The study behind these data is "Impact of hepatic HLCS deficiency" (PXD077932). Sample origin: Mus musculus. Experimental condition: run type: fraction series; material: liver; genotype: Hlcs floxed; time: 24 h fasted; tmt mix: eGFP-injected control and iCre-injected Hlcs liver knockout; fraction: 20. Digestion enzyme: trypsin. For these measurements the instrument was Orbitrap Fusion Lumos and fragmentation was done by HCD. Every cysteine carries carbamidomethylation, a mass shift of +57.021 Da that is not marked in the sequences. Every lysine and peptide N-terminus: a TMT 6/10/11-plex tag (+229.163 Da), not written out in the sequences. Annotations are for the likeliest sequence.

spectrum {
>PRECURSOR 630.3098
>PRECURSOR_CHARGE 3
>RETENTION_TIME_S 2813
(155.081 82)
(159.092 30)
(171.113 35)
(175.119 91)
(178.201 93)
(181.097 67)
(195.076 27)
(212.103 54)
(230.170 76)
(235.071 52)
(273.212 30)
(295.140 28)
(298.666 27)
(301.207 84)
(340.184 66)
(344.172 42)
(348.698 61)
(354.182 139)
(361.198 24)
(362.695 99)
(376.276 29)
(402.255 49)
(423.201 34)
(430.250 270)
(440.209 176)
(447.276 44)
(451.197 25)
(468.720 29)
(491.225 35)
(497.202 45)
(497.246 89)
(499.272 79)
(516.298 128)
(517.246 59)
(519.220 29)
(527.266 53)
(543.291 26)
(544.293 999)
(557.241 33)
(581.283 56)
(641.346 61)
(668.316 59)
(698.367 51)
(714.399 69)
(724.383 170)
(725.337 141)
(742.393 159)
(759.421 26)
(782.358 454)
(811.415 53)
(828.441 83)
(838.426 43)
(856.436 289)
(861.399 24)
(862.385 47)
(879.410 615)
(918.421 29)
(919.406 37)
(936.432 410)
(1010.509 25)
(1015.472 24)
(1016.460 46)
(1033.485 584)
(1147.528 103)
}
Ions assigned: 175.119 (y1+); 361.198 (y2+); 581.283 (y4+); 668.316 (y5+); 725.337 (y6+); 782.358 (y7+); 879.410 (y8+); 440.209 (y8++); 936.432 (y9+); 468.720 (y9++); 1033.485 (y10+); 517.246 (y10++); 1147.528 (y11+); 301.207 (b1+); 430.250 (b2+); 544.293 (b3+); 641.346 (b4+); 742.393 (b5+); 856.436 (b6+); 1010.509 (b8+); 344.172 (y2-NH3+); 861.399 (y8-H2O+); 862.385 (y8-NH3+); 918.421 (y9-H2O+); 919.406 (y9-NH3+); 1015.472 (y10-H2O+); 1016.460 (y10-NH3+); 527.266 (b3-NH3+); 724.383 (b5-H2O+); 838.426 (b6-H2O+); 273.212 (a1+); 402.255 (a2+); 516.298 (a3+); 714.399 (a5+); 828.441 (a6+); 155.081 (internal PG); 212.103 (internal NP); 519.220 (internal PGGSGY); 159.092 (immonium W); 230.170 (intact tag)
Proposed sequence: AENPTNPGPGGSGYWR
Reliability: secure
Mass error: +0.5 ppm
Share of listed intensity explained: 82%
Neutral mass: 1887.908 Da
Stretches of unproven order: G13-Y14